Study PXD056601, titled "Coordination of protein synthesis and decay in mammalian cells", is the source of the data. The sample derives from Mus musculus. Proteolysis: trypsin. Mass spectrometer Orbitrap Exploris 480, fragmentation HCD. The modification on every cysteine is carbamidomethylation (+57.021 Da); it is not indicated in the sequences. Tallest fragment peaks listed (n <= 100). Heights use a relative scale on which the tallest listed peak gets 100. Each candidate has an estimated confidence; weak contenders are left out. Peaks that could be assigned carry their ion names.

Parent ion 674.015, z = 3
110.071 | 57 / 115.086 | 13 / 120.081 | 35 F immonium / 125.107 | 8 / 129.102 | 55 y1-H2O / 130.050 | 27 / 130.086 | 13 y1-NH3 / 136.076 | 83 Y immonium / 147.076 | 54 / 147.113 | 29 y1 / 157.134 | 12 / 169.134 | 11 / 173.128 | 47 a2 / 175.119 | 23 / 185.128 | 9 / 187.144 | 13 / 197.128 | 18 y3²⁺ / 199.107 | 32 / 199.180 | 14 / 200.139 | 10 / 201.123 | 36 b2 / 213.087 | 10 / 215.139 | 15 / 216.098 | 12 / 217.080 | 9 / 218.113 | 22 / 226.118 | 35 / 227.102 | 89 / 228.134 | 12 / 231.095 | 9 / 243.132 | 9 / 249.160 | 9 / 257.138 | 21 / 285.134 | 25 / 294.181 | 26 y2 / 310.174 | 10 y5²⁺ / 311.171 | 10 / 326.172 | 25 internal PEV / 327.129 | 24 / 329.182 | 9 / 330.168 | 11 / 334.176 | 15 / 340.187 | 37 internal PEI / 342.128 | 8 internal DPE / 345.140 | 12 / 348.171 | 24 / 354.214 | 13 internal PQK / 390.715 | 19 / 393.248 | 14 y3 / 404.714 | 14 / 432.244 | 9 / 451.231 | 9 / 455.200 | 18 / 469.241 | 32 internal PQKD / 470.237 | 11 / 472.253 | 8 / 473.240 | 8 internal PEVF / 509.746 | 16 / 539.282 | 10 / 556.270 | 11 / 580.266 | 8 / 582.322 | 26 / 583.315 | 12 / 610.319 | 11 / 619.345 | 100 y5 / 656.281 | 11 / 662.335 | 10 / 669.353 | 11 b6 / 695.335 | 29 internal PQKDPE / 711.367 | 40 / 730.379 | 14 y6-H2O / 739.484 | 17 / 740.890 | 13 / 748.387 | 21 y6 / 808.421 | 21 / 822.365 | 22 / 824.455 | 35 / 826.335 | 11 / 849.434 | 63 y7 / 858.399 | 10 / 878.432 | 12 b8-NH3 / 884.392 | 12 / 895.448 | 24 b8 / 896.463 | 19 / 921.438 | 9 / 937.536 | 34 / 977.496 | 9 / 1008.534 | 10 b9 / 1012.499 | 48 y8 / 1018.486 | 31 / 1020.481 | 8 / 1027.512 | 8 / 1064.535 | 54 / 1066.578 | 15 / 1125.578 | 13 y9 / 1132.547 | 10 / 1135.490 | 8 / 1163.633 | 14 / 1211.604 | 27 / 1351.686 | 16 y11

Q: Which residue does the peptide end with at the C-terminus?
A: It is lysine (K).

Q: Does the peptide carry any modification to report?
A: Negative.

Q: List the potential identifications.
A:
1. LSPQKDPEIYTEPEVFK [0.98]